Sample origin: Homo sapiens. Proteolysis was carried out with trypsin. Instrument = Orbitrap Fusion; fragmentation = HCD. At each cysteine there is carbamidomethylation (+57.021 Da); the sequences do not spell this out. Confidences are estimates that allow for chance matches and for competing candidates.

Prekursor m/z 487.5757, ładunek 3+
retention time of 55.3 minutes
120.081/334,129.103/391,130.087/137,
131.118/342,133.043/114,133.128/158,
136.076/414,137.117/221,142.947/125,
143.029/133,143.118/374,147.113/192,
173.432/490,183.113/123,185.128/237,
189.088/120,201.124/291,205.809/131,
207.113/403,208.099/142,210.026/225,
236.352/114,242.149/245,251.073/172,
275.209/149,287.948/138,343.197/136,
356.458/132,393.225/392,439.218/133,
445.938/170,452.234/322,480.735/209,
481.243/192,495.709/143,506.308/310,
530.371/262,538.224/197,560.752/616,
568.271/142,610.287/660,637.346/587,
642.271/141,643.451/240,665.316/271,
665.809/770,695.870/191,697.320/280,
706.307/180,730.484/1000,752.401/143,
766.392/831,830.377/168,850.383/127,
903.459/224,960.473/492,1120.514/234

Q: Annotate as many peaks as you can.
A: y1 +R(+10.01) (185.128), y3 +AH (393.225), y4 +L (506.308), y5 +M (637.346), y6 +E (766.392), y7 +H (903.459), y7 2+ (452.234), y8 +G (960.473), y8 2+ (480.735), y9 +C (1120.514), y9 2+ (560.752), y10 2+ +V (610.287), b2 +LQ (242.149), y11-H2O 2+ (665.316), y11-NH3 2+ (665.809), C(cam) immonium (133.043)

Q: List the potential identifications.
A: LQVCGHEMLAHR(+10.01) (confidence 99%)

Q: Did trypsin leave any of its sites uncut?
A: No missed cleavages.

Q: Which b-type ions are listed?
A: b2.

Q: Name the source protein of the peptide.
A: Influenza virus NS1A-binding protein (IVNS1ABP, Q9Y6Y0), residues 36 to 47.